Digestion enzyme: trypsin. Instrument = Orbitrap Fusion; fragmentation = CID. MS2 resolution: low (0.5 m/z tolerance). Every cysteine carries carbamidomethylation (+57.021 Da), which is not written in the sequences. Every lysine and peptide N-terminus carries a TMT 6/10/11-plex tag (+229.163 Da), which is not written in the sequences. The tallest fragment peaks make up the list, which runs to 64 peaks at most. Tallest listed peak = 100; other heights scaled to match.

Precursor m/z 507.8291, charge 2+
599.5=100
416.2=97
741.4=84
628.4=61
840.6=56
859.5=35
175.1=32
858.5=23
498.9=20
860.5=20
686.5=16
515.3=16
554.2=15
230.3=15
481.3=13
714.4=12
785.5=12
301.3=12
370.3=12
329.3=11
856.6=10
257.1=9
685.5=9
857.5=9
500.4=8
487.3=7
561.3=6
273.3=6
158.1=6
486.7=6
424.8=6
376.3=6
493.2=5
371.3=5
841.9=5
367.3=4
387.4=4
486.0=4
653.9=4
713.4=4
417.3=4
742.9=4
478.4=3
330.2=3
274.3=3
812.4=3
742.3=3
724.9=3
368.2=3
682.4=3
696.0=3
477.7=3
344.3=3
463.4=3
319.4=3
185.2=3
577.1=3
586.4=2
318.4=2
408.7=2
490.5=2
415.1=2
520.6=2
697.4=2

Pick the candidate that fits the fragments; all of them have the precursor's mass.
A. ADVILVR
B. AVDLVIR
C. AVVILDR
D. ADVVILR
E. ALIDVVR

Select A (ADVILVR). The b and y ion matches total 12 for A, 8 for B, 5 for C, 8 for D and 6 for E.

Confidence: 99%
Fragment annotation:
| m/z | ion |
|---|---|
| 175.1 | y1+ |
| 387.4 | y3+ |
| 500.4 | y4+ |
| 599.5 | y5+ |
| 714.4 | y6+ |
| 301.3 | b1+ |
| 416.2 | b2+ |
| 515.3 | b3+ |
| 628.4 | b4+ |
| 741.4 | b5+ |
| 840.6 | b6+ |
| 158.1 | y1-NH3+ |
| 257.1 | y2-NH3+ |
| 370.3 | y3-NH3+ |
| 697.4 | y6-NH3+ |
| 273.3 | a1+ |
| 487.3 | a3+ |
| 498.9 | precursor-H2O++ |
| 417.3 | b2+ iso1 |
| 742.3 | b5+ iso1 |